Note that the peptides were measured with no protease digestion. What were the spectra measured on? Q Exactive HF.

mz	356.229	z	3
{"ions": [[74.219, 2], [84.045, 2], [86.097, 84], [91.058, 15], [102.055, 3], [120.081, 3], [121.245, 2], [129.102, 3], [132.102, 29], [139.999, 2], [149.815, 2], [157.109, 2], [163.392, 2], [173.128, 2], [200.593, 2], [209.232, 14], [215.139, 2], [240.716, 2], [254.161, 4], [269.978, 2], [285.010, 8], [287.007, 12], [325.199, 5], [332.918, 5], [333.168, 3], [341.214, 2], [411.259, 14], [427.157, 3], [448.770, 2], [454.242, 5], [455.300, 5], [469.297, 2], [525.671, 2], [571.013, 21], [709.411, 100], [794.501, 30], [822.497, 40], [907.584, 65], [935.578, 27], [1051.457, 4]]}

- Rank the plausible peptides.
  1. RPAEVRLLI, 0.99

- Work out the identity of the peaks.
  132.102 (y_1+), 254.161 (b_2+), 325.199 (b_3+), 454.242 (b_4+), 709.411 (b_6+), 822.497 (b_7+), 935.578 (b_8+), 794.501 (a_7+), 907.584 (a_8+), 84.045 (immonium E-H2O), 86.097 (immonium L/I), 102.055 (immonium E)